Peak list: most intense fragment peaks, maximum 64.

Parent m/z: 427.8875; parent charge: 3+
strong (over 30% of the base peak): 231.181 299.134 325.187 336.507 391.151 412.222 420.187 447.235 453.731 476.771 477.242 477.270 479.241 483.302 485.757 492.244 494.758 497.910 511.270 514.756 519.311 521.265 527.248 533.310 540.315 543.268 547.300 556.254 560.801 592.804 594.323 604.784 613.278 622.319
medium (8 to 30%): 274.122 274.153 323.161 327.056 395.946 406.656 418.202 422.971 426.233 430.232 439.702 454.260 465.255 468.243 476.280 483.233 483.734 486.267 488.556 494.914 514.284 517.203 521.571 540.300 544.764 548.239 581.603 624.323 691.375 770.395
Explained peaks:
- y5, 622.32
- y8 2+ +TSF, 479.24
- y9 2+ +A, 514.76
- y10 2+ +G, 543.27
- y11 2+ +V, 592.80
- b4, 325.19
- b5 +T, 426.23
- b10 2+, 494.76
- y4-CH4SO, 430.23
- y10-CH4SO 2+, 511.27
- y11-CH4SO 2+, 560.80
- b10-H2O 2+, 485.76
Best hit: PVGATSFKEAM(ox)K - 99%
Modified residues: oxidation on M11
Chemical formula: C56H92N14O18S
Theoretical neutral mass: 1280.6435 Da
Mass error: -2.2 ppm
Matched intensity: 25%
Backbone bonds with an ion: 7 of 11
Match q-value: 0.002
Protein: phosphopyruvate hydratase (LOC101497047, A0A3Q7XWI9)
Residues whose order the peaks leave open: S6-F7, K8-A10, M11-K12

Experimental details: Instrument for these spectra: timsTOF Pro.